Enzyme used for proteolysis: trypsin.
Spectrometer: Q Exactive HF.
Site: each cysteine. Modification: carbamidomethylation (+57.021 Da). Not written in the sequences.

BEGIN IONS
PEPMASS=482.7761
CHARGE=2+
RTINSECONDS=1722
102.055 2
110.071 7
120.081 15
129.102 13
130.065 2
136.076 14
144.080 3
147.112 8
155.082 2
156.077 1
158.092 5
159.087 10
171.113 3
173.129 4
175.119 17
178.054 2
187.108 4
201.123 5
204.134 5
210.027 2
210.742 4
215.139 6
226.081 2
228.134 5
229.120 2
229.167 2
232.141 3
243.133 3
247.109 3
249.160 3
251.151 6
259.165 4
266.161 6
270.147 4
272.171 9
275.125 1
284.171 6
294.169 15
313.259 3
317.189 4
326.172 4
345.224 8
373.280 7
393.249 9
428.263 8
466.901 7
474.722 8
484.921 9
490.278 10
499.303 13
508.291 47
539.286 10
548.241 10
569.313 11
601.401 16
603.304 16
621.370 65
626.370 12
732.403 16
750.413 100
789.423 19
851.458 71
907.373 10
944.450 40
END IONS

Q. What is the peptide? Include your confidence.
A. LTELYLGR
Match probability: 0.90
Close rivals: LTEIYIGR [0.05]
These differ only by I and L, which have the same mass.

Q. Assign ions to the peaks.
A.
102.055 → imm(E)
136.076 → imm(Y)
158.092 → y1-NH3
171.113 → int. LG
175.119 → y1
215.139 → b2
232.141 → y2
243.133 → int. EL
326.172 → b3-H2O
345.224 → y3
490.278 → y4-H2O
508.291 → y4
621.370 → y5
732.403 → y6-H2O
750.413 → y6
851.458 → y7

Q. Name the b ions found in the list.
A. b2.

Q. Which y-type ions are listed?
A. y1, y2, y3, y4, y5, y6 and y7.

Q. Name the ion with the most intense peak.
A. The peak at m/z 750.413 is y6: the last 6 residues (ELYLGR), charge 1+.